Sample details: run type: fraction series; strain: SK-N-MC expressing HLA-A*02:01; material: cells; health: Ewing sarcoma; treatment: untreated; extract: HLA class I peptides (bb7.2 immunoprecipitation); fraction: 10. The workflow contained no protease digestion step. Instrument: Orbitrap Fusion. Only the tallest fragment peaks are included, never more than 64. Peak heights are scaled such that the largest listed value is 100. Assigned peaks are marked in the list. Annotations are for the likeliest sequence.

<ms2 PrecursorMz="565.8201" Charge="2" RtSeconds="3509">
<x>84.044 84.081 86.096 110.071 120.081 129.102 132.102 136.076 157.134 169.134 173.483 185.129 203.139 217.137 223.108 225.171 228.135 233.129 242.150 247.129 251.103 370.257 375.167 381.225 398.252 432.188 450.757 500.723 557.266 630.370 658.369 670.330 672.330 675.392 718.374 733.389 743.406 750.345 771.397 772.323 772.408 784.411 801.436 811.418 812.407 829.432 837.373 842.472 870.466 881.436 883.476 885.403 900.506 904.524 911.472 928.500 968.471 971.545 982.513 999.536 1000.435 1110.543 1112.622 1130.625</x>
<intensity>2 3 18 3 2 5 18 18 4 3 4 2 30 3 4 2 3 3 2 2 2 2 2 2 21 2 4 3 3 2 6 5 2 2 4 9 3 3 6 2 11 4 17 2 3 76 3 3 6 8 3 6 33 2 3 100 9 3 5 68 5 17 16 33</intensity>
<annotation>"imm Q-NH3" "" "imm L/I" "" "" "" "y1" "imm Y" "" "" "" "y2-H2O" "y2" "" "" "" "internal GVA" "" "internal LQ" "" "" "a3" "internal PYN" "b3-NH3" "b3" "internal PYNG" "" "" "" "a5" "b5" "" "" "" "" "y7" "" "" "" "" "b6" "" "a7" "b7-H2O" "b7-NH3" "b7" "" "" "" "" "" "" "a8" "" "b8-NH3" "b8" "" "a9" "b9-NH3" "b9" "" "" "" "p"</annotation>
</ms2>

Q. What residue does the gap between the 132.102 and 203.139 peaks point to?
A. Subtraction gives 71.037, which matches the residue mass of alanine (A) (71.037).

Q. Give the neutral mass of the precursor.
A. Computed: 1129.626 Da. Method: (m/z − 1.00728) × 2.

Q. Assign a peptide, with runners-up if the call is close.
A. RLQPYNGVAL
Probability correct: 99%

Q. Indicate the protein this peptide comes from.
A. Mitochondrial import inner membrane translocase subunit TIM50 (TIMM50, Q3ZCQ8), residues 255 to 264.